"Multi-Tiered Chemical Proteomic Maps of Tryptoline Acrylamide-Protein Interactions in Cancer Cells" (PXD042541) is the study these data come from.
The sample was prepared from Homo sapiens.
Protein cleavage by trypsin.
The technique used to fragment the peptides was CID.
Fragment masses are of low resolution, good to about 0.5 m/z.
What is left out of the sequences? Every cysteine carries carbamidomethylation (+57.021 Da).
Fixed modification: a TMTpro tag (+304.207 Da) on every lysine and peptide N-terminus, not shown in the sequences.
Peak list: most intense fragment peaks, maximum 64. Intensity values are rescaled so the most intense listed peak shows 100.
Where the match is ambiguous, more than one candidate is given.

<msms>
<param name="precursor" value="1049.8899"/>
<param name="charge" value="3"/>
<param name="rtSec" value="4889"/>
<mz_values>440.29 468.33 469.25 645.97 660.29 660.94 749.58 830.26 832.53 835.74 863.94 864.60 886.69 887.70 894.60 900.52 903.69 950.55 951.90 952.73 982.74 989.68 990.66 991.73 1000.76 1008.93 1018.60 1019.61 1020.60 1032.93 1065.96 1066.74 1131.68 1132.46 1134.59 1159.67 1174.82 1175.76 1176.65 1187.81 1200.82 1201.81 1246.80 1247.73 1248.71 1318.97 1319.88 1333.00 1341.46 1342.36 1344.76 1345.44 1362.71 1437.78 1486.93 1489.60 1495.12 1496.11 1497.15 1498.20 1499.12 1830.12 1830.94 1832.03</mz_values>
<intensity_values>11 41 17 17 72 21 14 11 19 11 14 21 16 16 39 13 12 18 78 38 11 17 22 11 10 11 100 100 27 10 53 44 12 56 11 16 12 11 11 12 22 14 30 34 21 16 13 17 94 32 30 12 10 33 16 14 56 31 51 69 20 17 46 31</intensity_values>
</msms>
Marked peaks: 1018.60 y(9), 951.90 b(11)^2, 660.29 b(6)^2, 1065.96 b(13)^2, 468.33 b(1), 1246.80 y(11), 832.53 y(8), 469.25 b(1) M+1, 1830.12 y(16), 1318.97 b(6), 886.69 b(5), 1489.60 y(13), 749.58 b(4), 1319.88 b(6) M+1, 1131.68 y(17)^2, 830.26 b(9)^2, 440.29 a(1)
Proposed peptide: YPALHKPENQDIDWGALEGETR (90%)
Mods: only the fixed ones | Monoisotopic mass: 3146.6282 Da | Precursor mass error: +6.2 ppm | Backbone bonds with an ion: 8 of 21 | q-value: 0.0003 | Taxon: Homo sapiens | Measured neutral mass: 3146.648 Da | Stretches of unproven order: P2-L4, P7-N9, Q10-D11, I12-D13, G15-R22